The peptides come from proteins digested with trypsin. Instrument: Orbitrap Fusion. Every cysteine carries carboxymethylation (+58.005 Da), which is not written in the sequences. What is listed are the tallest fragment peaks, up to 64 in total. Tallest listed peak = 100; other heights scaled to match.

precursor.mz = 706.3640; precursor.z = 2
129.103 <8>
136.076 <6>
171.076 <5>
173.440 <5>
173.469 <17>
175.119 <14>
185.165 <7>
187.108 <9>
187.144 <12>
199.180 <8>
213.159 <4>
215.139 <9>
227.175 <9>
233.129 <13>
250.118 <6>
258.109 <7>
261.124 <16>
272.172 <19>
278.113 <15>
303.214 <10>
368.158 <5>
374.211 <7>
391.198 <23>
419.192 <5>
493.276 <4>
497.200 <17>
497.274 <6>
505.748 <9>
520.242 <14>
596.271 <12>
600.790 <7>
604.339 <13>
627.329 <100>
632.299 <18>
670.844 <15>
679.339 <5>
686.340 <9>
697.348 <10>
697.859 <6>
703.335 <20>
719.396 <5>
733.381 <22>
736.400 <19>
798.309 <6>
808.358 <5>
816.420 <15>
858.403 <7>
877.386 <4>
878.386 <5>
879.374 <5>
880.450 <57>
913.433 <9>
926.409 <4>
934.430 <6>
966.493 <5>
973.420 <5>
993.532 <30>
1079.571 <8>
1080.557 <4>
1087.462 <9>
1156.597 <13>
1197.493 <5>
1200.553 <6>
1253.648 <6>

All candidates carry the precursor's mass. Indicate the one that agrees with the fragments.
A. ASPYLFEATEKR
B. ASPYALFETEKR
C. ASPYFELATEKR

A fits best.

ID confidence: 99%
Peak assignments:
175.119,y1
303.214,y2
604.339,y5
733.381,y6
880.450,y7
993.532,y8
497.274,y8^2
1156.597,y9
1253.648,y10
627.329,y10^2
670.844,y11^2
419.192,b4
679.339,b6
391.198,a4
233.129,int. PY-CO
261.124,int. PY
136.076,Imm-Y